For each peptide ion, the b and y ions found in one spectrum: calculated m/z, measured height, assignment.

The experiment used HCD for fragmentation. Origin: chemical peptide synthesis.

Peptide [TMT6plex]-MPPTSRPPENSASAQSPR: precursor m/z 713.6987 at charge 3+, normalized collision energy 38
175.119 = 0.08 y1+,
272.172 = 0.08 y2+,
359.204 = 0.03 y3+,
361.211 = 0.87 b1+,
450.252 = 0.19 b6++,
458.263 = 0.05 b2+,
487.262 = 0.02 y4+,
558.299 = 0.03 y5+,
572.273 = 0.05 y11++,
611.826 = 0.05 b9++,
620.799 = 0.22 y12++,
645.331 = 0.05 y6+,
656.364 = 0.05 b4+,
668.848 = 0.03 b10++,
698.850 = 0.03 y13++,
712.364 = 0.03 b11++,
716.369 = 0.05 y7+,
742.366 = 0.05 y14++,
743.396 = 0.03 b5+,
747.882 = 0.03 b12++,
791.398 = 0.05 b13++,
792.890 = 0.05 y15++,
803.401 = 0.05 y8+,
826.917 = 0.06 b14++,
841.416 = 0.17 y16++,
889.943 = 1.00 y17++,
890.946 = 0.57 b15++,
917.444 = 0.10 y9+,
934.462 = 0.05 b16++,
982.989 = 0.03 b17++,
1046.486 = 0.02 y10+,
1143.539 = 0.05 y11+,
1240.592 = 0.19 y12+

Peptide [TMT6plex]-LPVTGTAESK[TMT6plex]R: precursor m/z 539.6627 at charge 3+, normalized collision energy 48
175.119 = 0.89 y1+,
310.208 = 0.18 y3++,
343.254 = 1.00 b1+,
440.307 = 0.13 b2+,
489.283 = 0.06 y7++,
539.375 = 0.26 b3+,
539.806 = 0.08 y8++,
589.341 = 0.09 y9++,
619.409 = 0.10 y3+,
637.867 = 0.21 y10++,
640.423 = 0.07 b4+,
697.445 = 0.12 b5+,
819.489 = 0.07 y5+,
977.558 = 0.09 y7+,
1078.605 = 0.15 y8+,
1177.674 = 0.06 y9+

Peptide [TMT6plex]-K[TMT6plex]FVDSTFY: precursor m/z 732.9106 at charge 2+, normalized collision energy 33
182.081 = 0.05 y1+,
329.150 = 0.14 y2+,
474.800 = 1.00 b4++,
518.316 = 0.29 b5++,
568.839 = 0.83 b6++,
587.428 = 0.07 b1+,
642.374 = 0.50 b7++,
734.497 = 0.02 b2+,
833.565 = 0.04 b3+,
948.592 = 0.07 b4+,
1035.624 = 0.04 b5+,
1136.672 = 0.08 b6+,
1283.740 = 0.01 b7+

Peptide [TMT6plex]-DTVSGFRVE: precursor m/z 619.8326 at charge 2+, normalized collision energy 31
148.060 = 0.05 y1+,
247.129 = 0.09 y2+,
345.197 = 0.31 b1+,
403.230 = 0.05 y3+,
446.245 = 0.15 b2+,
496.772 = 1.00 b7++,
545.313 = 0.23 b3+,
546.306 = 0.25 b8++,
607.320 = 0.05 y5+,
632.345 = 0.18 b4+,
689.367 = 0.37 b5+,
694.352 = 0.20 y6+,
793.420 = 0.15 y7+,
836.435 = 0.18 b6+,
894.468 = 0.66 y8+

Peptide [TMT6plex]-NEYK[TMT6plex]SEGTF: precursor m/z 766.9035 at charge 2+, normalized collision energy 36
166.086 = 0.05 y1+,
267.134 = 0.08 y2+,
344.213 = 0.47 b1+,
473.256 = 0.80 b2+,
497.292 = 0.36 b4++,
540.808 = 0.28 b5++,
605.329 = 1.00 b6++,
633.840 = 0.46 b7++,
636.319 = 0.44 b3+,
684.364 = 0.41 b8++,
897.488 = 0.38 y6+,
1060.551 = 0.39 y7+,
1189.594 = 0.23 y8+

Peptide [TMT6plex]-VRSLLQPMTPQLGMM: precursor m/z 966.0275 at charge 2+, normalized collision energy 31
150.058 = 0.05 y1+,
281.099 = 0.11 y2+,
329.239 = 0.05 b1+,
338.120 = 0.03 y3+,
451.204 = 0.10 y4+,
485.340 = 0.04 b2+,
512.329 = 0.04 b7++,
572.372 = 0.03 b3+,
577.849 = 0.18 b8++,
579.263 = 0.03 y5+,
628.373 = 0.66 b9++,
676.316 = 0.71 y6+,
676.900 = 0.04 b10++,
740.929 = 1.00 b11++,
777.363 = 0.11 y7+,
797.471 = 0.54 b12++,
798.540 = 0.16 b5+,
825.982 = 0.76 b13++,
891.502 = 0.22 b14++,
926.598 = 0.74 b6+,
1005.457 = 0.22 y9+,
1154.692 = 0.15 b8+,
1255.739 = 0.50 b9+,
1480.851 = 0.05 b11+

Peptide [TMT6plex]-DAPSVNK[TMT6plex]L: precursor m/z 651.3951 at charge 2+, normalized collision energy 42
345.197 = 1.00 b1+,
416.234 = 0.43 b2+,
489.360 = 0.14 y2+,
513.287 = 0.06 b3+,
585.848 = 0.03 b7++,
600.319 = 0.17 b4+,
603.403 = 0.18 y3+,
699.387 = 0.08 b5+,
702.471 = 0.05 y4+,
789.503 = 0.05 y5+,
813.430 = 0.07 b6+,
886.556 = 0.17 y6+,
957.593 = 0.10 y7+

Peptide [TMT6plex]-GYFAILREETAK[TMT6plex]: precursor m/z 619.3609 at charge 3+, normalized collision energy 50
287.192 = 0.37 b1+,
376.276 = 0.32 y1+,
447.313 = 0.20 y2+,
450.255 = 0.71 b2+,
525.819 = 0.02 b7++,
548.361 = 0.12 y3+,
597.323 = 0.98 b3+,
668.361 = 1.00 b4+,
677.403 = 0.06 y4+,
781.445 = 0.27 b5+,
806.446 = 0.07 y5+,
894.529 = 0.07 b6+

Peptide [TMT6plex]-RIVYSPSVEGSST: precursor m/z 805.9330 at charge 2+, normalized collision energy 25
120.066 = 0.04 y1+,
207.098 = 0.23 y2+,
294.130 = 0.04 y3+,
351.151 = 0.04 y4+,
386.271 = 0.08 b1+,
473.290 = 0.02 b6++,
480.194 = 0.17 y5+,
499.355 = 0.03 b2+,
516.806 = 0.18 b7++,
566.340 = 0.27 b8++,
579.262 = 0.04 y6+,
598.424 = 0.12 b3+,
630.861 = 1.00 b9++,
659.372 = 0.55 b10++,
702.888 = 0.86 b11++,
746.404 = 0.66 b12++,
761.487 = 0.22 b4+,
763.347 = 0.21 y8+,
848.519 = 0.21 b5+,
850.379 = 0.08 y9+,
1013.442 = 0.02 y10+,
1032.604 = 0.08 b7+,
1131.672 = 0.16 b8+,
1260.715 = 0.12 b9+,
1317.736 = 0.07 b10+,
1404.768 = 0.05 b11+

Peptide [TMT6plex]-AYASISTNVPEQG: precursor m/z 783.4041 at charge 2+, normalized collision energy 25
204.098 = 0.21 y2+,
333.140 = 0.04 y3+,
430.193 = 1.00 y4+,
529.262 = 0.03 y5+,
535.308 = 0.02 b3+,
622.340 = 0.05 b4+,
735.424 = 0.11 b5+,
822.456 = 0.04 b6+,
923.504 = 0.04 b7+,
1037.547 = 0.29 b8+,
1136.615 = 0.83 b9+

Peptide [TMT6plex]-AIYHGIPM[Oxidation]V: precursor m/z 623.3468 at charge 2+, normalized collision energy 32
265.122 = 0.09 y2+,
301.207 = 0.03 b1+,
357.710 = 0.05 b4++,
362.174 = 1.00 y3+,
386.221 = 0.29 b5++,
414.291 = 0.07 b2+,
442.763 = 0.12 b6++,
475.258 = 0.01 y4+,
491.290 = 0.03 b7++,
564.807 = 0.07 b8++,
577.355 = 0.11 b3+,
714.414 = 0.09 b4+,
771.435 = 0.42 b5+,
884.519 = 0.52 b6+

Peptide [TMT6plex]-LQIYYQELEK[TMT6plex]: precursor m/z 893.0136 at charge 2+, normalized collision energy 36
343.254 = 0.57 b1+,
376.276 = 0.55 y1+,
471.313 = 1.00 b2+,
505.318 = 0.28 y2+,
584.397 = 0.56 b3+,
618.402 = 0.34 y3+,
747.460 = 0.74 b4+,
875.504 = 0.25 y5+,
910.524 = 0.29 b5+,
1038.582 = 0.55 b6+,
1167.625 = 0.29 b7+,
1201.630 = 0.50 y7+,
1280.709 = 0.13 b8+,
1314.714 = 0.22 y8+,
1409.751 = 0.18 b9+,
1442.773 = 0.21 y9+

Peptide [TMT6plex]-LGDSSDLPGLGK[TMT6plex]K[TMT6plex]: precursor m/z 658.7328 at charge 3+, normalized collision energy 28
343.254 = 0.15 b1+,
367.270 = 0.04 y2++,
376.276 = 0.08 y1+,
395.781 = 0.10 y3++,
400.276 = 0.02 b2+,
452.323 = 0.05 y4++,
480.834 = 0.02 y5++,
515.303 = 0.43 b3+,
529.360 = 0.48 y6++,
585.902 = 1.00 y7++,
602.335 = 0.03 b4+,
643.416 = 0.04 y8++,
686.932 = 0.03 y9++,
689.367 = 0.02 b5+,
730.448 = 0.38 y10++,
733.534 = 0.02 y2+,
787.961 = 0.02 y11++,
790.555 = 0.06 y3+,
799.961 = 0.04 b12++,
804.394 = 0.51 b6+,
816.472 = 0.12 y12++,
917.478 = 0.11 b7+,
960.661 = 0.02 y5+,
1057.713 = 0.07 y6+,
1071.552 = 0.02 b9+

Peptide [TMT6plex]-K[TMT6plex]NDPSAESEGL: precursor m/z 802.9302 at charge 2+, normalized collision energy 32
132.102 = 0.04 y1+,
189.123 = 0.06 y2+,
405.198 = 0.04 y4+,
500.795 = 0.14 b5++,
536.314 = 0.22 b6++,
587.428 = 0.06 b1+,
600.835 = 0.76 b7++,
644.351 = 0.49 b8++,
701.471 = 0.04 b2+,
708.872 = 1.00 b9++,
737.383 = 0.57 b10++,
789.362 = 0.47 y8+,
816.498 = 0.90 b3+,
1000.583 = 0.04 b5+,
1071.620 = 0.06 b6+,
1200.662 = 0.08 b7+